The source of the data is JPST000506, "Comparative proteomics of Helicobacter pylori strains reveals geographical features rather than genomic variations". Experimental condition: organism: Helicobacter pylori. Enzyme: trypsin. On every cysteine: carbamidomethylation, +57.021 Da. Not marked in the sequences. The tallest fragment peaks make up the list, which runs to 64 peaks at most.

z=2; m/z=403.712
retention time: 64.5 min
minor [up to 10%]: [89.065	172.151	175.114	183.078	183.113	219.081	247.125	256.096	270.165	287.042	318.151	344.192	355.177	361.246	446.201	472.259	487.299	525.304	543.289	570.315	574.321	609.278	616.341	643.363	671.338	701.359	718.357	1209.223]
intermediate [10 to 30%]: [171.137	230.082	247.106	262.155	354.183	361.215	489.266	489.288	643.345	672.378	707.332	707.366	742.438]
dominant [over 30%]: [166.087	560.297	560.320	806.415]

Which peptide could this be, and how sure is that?
VM(+15.99)AQVSR (prob. 99%)

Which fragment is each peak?
183.113 is b2-CH4SO, 247.106 is b2, 262.155 is y2, 318.151 is b3, 344.192 is y3-NH3, 354.183 is y6^2, 361.215 is y3, 446.201 is b4, 472.259 is y4-NH3, 489.288 is y4, 543.289 is y5-NH3, 560.320 is y5, 707.366 is y6

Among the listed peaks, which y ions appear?
y2, y3, y4, y5 and y6.